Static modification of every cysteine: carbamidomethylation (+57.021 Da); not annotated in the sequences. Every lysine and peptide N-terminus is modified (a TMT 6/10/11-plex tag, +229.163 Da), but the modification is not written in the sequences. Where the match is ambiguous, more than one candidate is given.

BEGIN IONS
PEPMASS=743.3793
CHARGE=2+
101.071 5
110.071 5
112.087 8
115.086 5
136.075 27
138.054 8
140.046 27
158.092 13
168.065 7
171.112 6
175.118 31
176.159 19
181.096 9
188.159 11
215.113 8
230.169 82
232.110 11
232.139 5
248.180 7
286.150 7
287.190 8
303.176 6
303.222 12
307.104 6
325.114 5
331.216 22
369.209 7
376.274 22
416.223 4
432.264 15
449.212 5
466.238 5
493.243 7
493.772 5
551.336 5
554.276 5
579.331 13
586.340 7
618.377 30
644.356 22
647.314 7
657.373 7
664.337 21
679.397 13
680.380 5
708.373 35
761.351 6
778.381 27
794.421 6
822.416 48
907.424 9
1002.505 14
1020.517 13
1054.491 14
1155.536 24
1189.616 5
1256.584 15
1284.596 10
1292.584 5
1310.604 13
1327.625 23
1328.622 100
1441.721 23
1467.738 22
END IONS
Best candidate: TTFENPTYAGR
Estimated probability: 99%
Alternative assignments: none in contention
Mods: only the fixed ones | Elemental formula: C63[13C]4H101N16[15N]O21 | Theoretical neutral mass: 1484.7462 Da | Mass error: -1.5 ppm | Matched intensity: 50% | Bond coverage: 9 of 10 | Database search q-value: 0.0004 | Protein match: Integrin beta (NEMVEDRAFT_v1g91193, A7RRW0) | Species: Nematostella vectensis | Observed mass: 1484.744 Da | Residues whose order the peaks leave open: P6-T7
Fragment annotation:
230.169: tag ion
822.416: b(5)
708.373: b(4)
175.118: y(1)
136.075: Y immonium
778.381: y(7)
1155.536: y(10)
331.216: b(1)
664.337: y(6)
432.264: b(2)
1054.491: y(9)
1002.505: b(7)-H2O
158.092: y(1)-NH3
1020.517: b(7)
579.331: b(3)
303.222: a(1)
907.424: y(8)
112.087: R-NH3 immonium
215.113: y(2)-NH3
647.314: y(6)-NH3
286.150: y(3)-NH3
761.351: y(7)-NH3
303.176: y(3)
794.421: a(5)
466.238: y(4)
232.139: y(2)
680.380: a(4)
449.212: y(4)-NH3
551.336: a(3)

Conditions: The sample originates from Nematostella vectensis. The peptides result from digestion with trypsin. Instrument | Q Exactive.